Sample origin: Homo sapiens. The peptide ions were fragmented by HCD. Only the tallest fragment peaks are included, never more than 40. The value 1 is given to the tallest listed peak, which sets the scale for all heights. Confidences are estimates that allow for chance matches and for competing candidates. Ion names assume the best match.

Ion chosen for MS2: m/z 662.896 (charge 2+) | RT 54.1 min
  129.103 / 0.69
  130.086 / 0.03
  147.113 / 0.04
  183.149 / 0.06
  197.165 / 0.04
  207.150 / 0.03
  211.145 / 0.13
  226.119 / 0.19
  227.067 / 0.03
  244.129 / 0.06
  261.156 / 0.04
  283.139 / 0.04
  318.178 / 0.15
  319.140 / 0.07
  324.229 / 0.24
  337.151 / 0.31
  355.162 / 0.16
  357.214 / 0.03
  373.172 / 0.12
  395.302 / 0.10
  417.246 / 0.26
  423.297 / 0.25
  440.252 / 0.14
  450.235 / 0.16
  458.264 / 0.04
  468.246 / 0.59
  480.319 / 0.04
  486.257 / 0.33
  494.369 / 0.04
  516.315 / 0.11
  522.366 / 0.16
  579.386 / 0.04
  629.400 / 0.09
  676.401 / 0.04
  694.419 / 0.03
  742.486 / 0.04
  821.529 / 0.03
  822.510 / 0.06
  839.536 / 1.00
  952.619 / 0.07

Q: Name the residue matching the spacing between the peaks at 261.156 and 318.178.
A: The residue matching the gap of 57.022 is glycine (G), residue mass 57.021.

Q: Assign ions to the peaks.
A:
147.11	y1 +K
261.16	y2 +N
318.18	y3 +G
417.25	y4 +V
516.32	y5 +V
629.40	y6 +L
742.49	y7 +L
839.54	y8 +P
952.62	y9 +I
373.17	b3 +EDK
486.26	b4 +I
129.10	y1-H2O
130.09	y1-NH3
244.13	y2-NH3
822.51	y8-NH3
227.07	b2-H2O
355.16	b3-H2O
468.25	b4-H2O
458.26	a4
183.15	internal IP-CO
211.15	internal IP
324.23	internal IPL
357.21	internal DKI
423.30	internal PLLV
522.37	internal PLLVV
579.39	internal PLLVVG

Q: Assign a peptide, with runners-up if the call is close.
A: EDKIPLLVVGNK [very high, 99%]

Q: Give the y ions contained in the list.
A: y1, y2, y3, y4, y5, y6, y7, y8 and y9.

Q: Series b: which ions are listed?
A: b3 and b4.

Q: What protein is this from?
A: Ras-related protein Ral-B (RALB, P11234), residues 118 to 129.